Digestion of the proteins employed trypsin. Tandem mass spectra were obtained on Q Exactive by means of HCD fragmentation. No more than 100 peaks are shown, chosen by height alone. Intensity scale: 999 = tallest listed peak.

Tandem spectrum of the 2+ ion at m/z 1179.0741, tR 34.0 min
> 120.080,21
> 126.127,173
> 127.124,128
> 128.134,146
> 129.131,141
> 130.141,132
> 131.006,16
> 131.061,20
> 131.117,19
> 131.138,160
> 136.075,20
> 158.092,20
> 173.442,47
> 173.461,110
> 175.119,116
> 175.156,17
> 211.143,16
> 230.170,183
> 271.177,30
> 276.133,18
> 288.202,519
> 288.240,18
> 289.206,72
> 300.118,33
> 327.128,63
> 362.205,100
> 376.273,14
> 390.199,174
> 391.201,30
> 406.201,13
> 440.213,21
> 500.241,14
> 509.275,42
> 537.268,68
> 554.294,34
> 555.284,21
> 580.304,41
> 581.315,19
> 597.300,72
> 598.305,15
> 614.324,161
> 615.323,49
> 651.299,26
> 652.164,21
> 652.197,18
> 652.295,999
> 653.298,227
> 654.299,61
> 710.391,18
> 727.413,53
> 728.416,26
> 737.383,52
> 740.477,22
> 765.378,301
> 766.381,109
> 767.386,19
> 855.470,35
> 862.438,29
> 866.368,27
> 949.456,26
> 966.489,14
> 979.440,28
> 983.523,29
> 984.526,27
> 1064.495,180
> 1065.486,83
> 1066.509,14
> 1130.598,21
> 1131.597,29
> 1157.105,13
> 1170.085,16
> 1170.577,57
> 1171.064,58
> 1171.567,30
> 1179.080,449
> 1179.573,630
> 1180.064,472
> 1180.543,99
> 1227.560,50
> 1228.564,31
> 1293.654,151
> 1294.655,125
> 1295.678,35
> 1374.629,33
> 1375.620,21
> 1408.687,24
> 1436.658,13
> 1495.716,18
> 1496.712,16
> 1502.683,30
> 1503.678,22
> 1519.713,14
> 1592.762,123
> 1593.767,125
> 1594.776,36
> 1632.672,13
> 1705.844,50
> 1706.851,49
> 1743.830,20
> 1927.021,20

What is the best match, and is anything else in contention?
[TMT6plex]-C[Carbamidomethyl]FDLPSDYFQQLPNDLR
Confidence: very strong, 99%

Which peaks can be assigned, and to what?
120.080  F immonium
126.127  reporter
127.124  reporter
128.134  reporter
129.131  reporter
130.141  reporter
131.138  reporter
136.075  Y immonium
158.092  y1-NH3
175.119  y1
211.143  LP internal
230.170  intact tag
271.177  y2-NH3
276.133  FQ internal
288.202  y2
289.206  y2 isotope
300.118  PSD internal
327.128  PND internal
362.205  a1
390.199  b1
391.201  b1 isotope
440.213  LPND internal
500.241  y4-NH3
509.275  a2
537.268  b2
597.300  y5-NH3
598.305  y5-NH3 isotope
614.324  y5
615.323  y5 isotope
652.295  b3
653.298  b3 isotope
654.299  b3 2nd isotope
710.391  y6-NH3
727.413  y6
728.416  y6 isotope
737.383  a4
765.378  b4
766.381  b4 isotope
767.386  b4 2nd isotope
855.470  y7
862.438  b5
949.456  b6
966.489  y8-NH3
983.523  y8
984.526  y8 isotope
1064.495  b7
1130.598  y9
1131.597  y9 isotope
1170.085  prec-H2O 2+
1170.577  prec-NH3 2+
1179.080  prec 2+
1179.573  prec 2+ isotope
1180.064  prec 2+ 2nd isotope
1227.560  b8
1228.564  b8 isotope
1293.654  y10
1294.655  y10 isotope
1374.629  b9
1408.687  y11
1495.716  y12
1496.712  y12 isotope
1502.683  b10
1503.678  b10 isotope
1592.762  y13
1593.767  y13 isotope
1594.776  y13 2nd isotope
1705.844  y14
1706.851  y14 isotope
1743.830  b12

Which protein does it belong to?
LOW protein: ammonium transporter 1-like protein (AN1_LOCUS23875, A0A654G5Q7), residues 82 to 98 (other genes whose proteins hold it: 4).

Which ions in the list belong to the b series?
b1, b2, b3, b4, b5, b6, b7, b8, b9, b10 and b12.

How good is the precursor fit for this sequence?
Error in ppm: -1.0 (calculated m/z 1179.0753).